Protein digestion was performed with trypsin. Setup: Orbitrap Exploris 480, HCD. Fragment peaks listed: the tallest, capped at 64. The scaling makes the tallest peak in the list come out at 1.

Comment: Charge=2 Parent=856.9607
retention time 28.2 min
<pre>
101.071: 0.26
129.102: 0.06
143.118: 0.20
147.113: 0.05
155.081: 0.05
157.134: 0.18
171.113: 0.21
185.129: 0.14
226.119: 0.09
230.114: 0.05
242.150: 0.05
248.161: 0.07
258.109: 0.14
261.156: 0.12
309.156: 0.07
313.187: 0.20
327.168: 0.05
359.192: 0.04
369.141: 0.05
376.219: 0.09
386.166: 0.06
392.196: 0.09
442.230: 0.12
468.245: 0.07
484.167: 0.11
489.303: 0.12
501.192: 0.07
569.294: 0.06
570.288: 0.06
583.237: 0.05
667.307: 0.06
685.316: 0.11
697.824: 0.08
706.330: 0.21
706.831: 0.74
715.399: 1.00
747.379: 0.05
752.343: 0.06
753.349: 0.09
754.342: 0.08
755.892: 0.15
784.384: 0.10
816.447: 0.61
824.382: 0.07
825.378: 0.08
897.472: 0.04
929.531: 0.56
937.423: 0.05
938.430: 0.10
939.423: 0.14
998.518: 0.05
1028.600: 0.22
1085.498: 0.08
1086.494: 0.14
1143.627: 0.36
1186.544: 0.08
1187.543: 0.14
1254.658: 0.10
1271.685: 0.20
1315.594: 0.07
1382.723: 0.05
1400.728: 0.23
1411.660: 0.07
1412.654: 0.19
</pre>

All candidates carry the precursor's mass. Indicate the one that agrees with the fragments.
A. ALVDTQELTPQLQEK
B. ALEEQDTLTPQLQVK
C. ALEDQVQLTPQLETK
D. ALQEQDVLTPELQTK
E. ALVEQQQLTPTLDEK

D fits best.

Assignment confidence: 99%
Fragment ions: 147.113 -> y1, 248.161 -> y2, 376.219 -> y3, 489.303 -> y4, 715.399 -> y6, 816.447 -> y7, 929.531 -> y8, 1028.600 -> y9, 1143.627 -> y10, 1271.685 -> y11, 1400.728 -> y12, 185.129 -> b2, 313.187 -> b3, 442.230 -> b4, 570.288 -> b5, 685.316 -> b6, 784.384 -> b7, 897.472 -> b8, 998.518 -> b9, 129.102 -> y1-H2O, 359.192 -> y3-NH3, 1254.658 -> y11-NH3, 1382.723 -> y12-H2O, 755.892 -> y13-H2O 2+, 667.307 -> b6-H2O, 157.134 -> a2, 230.114 -> internal QT, 242.150 -> internal LQ, 258.109 -> internal QE, 386.166 -> internal QEQ, 468.245 -> internal PELQ, 501.192 -> internal QEQD, 569.294 -> internal PELQT, 101.071 -> Imm-Q